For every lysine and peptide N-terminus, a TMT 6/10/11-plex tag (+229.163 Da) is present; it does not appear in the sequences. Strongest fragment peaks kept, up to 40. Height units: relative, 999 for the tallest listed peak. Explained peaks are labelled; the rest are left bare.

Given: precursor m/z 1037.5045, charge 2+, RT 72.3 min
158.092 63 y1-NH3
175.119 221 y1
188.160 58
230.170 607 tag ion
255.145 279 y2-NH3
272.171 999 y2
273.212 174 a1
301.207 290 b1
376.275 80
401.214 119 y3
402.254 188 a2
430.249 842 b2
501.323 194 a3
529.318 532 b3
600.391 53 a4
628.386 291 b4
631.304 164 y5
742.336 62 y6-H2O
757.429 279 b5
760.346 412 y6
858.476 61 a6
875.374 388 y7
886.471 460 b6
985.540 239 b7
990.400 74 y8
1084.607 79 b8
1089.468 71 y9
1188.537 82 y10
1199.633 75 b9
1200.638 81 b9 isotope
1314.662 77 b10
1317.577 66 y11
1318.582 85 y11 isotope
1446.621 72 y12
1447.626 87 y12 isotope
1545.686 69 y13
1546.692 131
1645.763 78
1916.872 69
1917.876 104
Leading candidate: AEVVEEVVDDETEEPR
Chance of being right: 99%
Competing matches: none
Precursor mass error: -0.4 ppm | Intensity explained: 94% | Protein: Sterile20-like kinase, isoform B (Slik, Q9W179) | Location: 313-328 | Organism: Drosophila melanogaster | Observed mass: 2072.994 Da | Residues whose order the peaks leave open: T12-E13

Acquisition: This one is from Drosophila melanogaster. The sample: run type: fraction series; strain: w1118; material: thorax (skeletal muscle), male; mixed conditions: age 1 week and 8 weeks; fraction: 11. The protein sample was treated with trypsin for digestion. Setup: Orbitrap Fusion, HCD.